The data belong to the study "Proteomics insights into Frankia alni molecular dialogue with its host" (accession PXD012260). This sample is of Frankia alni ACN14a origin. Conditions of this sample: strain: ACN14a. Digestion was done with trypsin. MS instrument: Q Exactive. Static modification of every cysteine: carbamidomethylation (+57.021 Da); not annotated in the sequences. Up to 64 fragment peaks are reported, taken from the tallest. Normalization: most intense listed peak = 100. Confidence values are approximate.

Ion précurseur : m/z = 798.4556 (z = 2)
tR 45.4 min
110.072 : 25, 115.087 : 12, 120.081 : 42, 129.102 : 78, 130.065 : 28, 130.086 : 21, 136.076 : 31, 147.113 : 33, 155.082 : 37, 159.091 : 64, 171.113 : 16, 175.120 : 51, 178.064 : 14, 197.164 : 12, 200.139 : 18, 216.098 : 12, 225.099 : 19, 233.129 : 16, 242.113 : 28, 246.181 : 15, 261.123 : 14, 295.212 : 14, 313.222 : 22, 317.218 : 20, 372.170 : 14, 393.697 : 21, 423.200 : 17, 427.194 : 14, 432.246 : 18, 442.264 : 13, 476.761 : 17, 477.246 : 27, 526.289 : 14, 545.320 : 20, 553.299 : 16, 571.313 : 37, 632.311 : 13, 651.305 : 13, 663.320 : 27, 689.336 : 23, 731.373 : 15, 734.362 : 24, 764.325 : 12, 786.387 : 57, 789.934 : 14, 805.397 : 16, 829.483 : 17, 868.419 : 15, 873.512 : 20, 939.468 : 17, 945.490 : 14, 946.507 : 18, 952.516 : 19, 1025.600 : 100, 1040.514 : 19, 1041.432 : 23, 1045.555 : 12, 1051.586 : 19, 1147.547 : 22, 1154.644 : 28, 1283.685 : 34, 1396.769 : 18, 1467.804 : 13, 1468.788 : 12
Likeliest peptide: KAIEEPVNAVIDAVK
Est. probability: 99%
PTMs: none
Monoisotopic mass: 1594.8930 Da
Intensity explained: 40%
Bond coverage: 12 of 14
Source protein: Cell shape-determining protein MreB (mreB, Q0RPG7)
Location: 241-255
Neutral mass: 1594.897 Da
Order not shown by the fragments: P6-V7, N8-A9
Ions assigned:
147.113	y(1)
246.181	y(2)
317.218	y(3)
432.246	y(4)
829.483	y(8)
1025.600	y(10)
1154.644	y(11)
1283.685	y(12)
1396.769	y(13)
1467.804	y(14)
200.139	b(2)
313.222	b(3)
442.264	b(4)
571.313	b(5)
952.516	b(9)
476.761	b(9)²⁺
1051.586	b(10)
526.289	b(10)²⁺
129.102	y(1)-H2O
130.086	y(1)-NH3
295.212	b(3)-H2O
553.299	b(5)-H2O
789.934	precursor-NH3²⁺